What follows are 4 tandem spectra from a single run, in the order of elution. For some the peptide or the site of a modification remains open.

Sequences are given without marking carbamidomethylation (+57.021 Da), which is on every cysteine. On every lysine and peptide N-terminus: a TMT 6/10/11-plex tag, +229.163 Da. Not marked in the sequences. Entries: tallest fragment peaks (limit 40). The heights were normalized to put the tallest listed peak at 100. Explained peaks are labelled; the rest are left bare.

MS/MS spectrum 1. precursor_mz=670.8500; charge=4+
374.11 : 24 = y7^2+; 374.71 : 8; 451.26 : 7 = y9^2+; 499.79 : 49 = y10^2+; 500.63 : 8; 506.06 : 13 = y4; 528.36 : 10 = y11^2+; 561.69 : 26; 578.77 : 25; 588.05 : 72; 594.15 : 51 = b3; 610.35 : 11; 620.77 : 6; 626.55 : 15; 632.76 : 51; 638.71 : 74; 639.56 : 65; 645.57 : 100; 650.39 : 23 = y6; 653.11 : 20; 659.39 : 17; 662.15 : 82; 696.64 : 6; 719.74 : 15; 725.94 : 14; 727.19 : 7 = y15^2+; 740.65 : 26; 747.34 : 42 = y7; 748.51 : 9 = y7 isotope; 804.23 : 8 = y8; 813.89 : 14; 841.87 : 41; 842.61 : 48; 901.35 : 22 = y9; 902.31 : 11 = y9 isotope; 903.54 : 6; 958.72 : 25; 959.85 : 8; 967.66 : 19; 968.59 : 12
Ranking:
* ARHISSSQELLGDGPPGPGSPM[Oxidation]SR via the M+2 peak (confidence 0.75)
* other (confidence 0.25)

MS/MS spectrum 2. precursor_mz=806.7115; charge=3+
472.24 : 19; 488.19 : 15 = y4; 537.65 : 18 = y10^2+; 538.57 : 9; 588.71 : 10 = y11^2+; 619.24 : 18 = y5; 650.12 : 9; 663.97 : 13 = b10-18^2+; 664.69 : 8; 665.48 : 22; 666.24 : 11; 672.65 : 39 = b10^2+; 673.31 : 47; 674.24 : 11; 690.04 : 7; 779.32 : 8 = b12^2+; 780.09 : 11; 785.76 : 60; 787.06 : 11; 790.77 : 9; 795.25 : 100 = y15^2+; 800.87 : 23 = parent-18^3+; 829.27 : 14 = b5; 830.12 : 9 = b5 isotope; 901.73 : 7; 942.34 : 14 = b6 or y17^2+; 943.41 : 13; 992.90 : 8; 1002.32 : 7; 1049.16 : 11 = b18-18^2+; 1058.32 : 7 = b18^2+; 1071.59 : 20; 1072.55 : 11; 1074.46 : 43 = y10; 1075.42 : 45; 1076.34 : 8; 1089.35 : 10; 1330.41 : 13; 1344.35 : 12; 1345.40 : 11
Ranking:
* ASM[Oxidation]MYLEN[Deamidated]GTPDTAAMALER (confidence 0.40)
* other (confidence 0.60)

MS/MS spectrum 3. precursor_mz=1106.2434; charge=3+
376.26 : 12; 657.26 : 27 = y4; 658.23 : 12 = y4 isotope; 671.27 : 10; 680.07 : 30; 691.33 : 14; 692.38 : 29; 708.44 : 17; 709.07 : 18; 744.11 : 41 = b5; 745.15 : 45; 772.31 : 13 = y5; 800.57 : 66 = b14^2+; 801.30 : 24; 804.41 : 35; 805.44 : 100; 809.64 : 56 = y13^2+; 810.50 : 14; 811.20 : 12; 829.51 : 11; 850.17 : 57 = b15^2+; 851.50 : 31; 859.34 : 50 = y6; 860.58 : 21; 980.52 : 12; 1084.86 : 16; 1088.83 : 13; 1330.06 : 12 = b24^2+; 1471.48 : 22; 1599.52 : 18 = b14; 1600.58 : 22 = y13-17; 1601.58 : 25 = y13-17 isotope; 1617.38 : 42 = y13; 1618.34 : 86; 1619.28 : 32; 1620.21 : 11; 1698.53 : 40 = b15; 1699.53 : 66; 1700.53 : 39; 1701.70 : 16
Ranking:
* QVSVTNDGSQLGALVPSECGDLSDPALK via the M+1 peak (confidence 0.85)
* other (confidence 0.15)
Organism: Mus musculus

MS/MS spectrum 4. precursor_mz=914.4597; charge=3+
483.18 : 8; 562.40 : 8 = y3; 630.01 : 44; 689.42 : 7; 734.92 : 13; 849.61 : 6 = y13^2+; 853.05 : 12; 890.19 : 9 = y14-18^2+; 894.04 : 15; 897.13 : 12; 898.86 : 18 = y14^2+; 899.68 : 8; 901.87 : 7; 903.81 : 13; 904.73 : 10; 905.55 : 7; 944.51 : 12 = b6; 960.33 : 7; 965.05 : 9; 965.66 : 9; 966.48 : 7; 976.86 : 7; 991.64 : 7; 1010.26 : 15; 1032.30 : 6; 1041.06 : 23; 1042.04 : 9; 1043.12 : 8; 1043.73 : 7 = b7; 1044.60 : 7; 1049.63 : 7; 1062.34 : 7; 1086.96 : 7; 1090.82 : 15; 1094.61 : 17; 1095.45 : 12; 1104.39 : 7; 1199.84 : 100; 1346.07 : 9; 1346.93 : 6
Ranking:
* EENGVWVLNDGNFDNFVADK via the M+1 peak (confidence 0.15)
* EENGVWVLN[Deamidated]DGNFDNFVADK (confidence 0.15)
* EENGVWVLNDGN[Deamidated]FDNFVADK (confidence 0.10)
* other (confidence 0.60)

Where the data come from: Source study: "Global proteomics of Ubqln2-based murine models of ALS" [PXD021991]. Species in the dataset: Homo sapiens and Mus musculus. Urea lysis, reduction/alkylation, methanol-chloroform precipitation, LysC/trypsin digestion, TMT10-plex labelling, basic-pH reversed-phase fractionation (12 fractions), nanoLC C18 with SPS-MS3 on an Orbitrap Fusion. Recorded for this sample: material: hippocampus; tmt channels: Ubqln2 knockout and wild type littermates mixed; method: TMT10-plex SPS-MS3, Orbitrap Fusion; fraction: 1. The protease here was trypsin. Fragmentation was done with CID. Fragments were measured at unit resolution, so match them within 0.5 m/z.